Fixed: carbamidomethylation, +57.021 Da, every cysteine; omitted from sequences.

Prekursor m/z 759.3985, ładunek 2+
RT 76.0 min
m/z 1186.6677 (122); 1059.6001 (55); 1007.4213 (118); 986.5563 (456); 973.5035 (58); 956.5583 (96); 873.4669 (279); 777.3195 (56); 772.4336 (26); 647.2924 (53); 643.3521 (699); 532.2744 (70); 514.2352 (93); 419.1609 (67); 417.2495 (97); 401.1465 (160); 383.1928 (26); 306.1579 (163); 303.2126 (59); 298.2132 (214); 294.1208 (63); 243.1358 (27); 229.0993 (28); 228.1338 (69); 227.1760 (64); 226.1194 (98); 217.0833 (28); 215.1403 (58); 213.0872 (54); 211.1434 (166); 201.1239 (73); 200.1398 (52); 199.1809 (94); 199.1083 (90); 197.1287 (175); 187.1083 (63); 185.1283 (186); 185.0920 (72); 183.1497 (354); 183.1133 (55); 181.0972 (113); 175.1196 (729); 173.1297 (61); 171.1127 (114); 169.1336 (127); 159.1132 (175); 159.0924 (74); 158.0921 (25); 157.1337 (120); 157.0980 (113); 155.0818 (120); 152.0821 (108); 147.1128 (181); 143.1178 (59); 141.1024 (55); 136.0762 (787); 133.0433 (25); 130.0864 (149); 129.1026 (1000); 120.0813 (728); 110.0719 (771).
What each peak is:
y1 175.1196
y3 417.2495
y4 532.2744
y5 647.2924
y7 873.4669
y8 986.5563
y10 1186.6677
b2 185.0920
b4 419.1609
y1-17 158.0921
b4-18 401.1465
b5-18 514.2352
a2 157.0980
Proposed sequence: SPM[+15.9949]SIIILDDIER
Probability: 99%
Modifications: oxidation on M3; Bond coverage: 9 of 12; Order not fixed by the main ion series: S1-P2, I11-E12

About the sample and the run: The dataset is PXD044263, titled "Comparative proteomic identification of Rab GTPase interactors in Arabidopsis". Organism(s): Arabidopsis thaliana. Sample conditions: strain: Col-0; material: roots; treatment: naphthyl acetic acid; dose: 5 µM; time: 3 days after treatment (17 days growth); medium: 0.3x Murashige and Skoog, 1% sucrose, liquid; extract: anti-GFP co-immunoprecipitation of crosslinked microsomes. The digesting enzyme was trypsin. What were the spectra measured on? Q Exactive.